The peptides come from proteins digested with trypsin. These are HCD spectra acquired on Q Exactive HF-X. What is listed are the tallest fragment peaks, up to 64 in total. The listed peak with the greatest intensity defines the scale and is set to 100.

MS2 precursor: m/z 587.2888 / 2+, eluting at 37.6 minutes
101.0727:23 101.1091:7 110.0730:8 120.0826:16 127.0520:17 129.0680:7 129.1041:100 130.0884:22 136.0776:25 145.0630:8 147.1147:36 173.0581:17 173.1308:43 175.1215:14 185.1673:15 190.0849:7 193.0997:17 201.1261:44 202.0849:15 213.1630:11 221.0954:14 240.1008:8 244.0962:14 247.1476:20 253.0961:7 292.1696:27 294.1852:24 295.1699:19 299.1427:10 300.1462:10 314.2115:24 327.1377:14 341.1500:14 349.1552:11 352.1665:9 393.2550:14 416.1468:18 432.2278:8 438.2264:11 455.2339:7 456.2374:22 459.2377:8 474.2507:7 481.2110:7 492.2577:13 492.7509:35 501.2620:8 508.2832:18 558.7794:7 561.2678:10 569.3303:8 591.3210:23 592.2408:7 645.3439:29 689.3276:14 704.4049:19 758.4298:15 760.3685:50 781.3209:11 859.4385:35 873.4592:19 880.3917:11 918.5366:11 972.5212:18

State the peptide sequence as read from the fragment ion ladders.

Precursor m/z 587.2888, charge 2+, neutral mass 1172.563 Da.

y fragments, read from the C-terminus, starting with one water and one proton (19.018):
y1 147.1147: +128.0969 = K
y2 294.1852: +147.0705 = F
y3 393.2550: +99.0698 = V
y4 508.2832: +115.0282 = D
y5 645.3439: +137.0607 = H
y6 758.4298: +113.0859 = L/I
y7 873.4592: +115.0294 = D
Last y -> MH+ (whole peptide): 300.11 = perhaps H + Y, or N + W (order unknown)

The b ions, taken from the N-terminus, build up from a proton (1.007):
b2 173.0581: +172.0508 = perhaps D + G (order unknown)
b4 416.1468: +243.0887 = perhaps D + Q, or E + N, or G + W (order unknown)
b ion 781.3209: +365.1741 = a gap, left open
b ion 880.3917: +99.0708 = V
Final b -> MH+ less water: 275.17 = perhaps F + K (order unknown)

Between the cleavages of b 173.0581 and y 873.4592, by the precursor mass: 128.06 = Q

The steps fix [gap 172.0508]QDLHDVFK, where a mass stands for residues that they leave open. Any L could be I.

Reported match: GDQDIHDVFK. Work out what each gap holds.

172.0508 = GD (calculated 172.048)
The peptide's calculated mass is 1172.546 Da.

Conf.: 99%
Marked peaks:
y1-H2O	129.1041
y1	147.1147
y8-NH3^2	492.7509
y5	645.3439
y2	294.1852
immonium Q	101.0727
y1-NH3	130.0884
y7	873.4592
y4	508.2832
b4	416.1468
b2	173.0581
immonium F	120.0826
y6	758.4298
y3	393.2550
y8-H2O^2	492.2577
b7	781.3209
b8	880.3917
int HDV	352.1665
immonium H	110.0730
y8^2	501.2620
a2	145.0630
immonium K	101.1091
y9^2	558.7794
int DIHD	481.2110
Looks chimeric with: SIIVAQEAADR (2+), giving y1 175.1215, b2 201.1261, b3 314.2115, y4 432.2278, y5 561.2678, y6 689.3276, y7 760.3685, y8 859.4385, y9 972.5212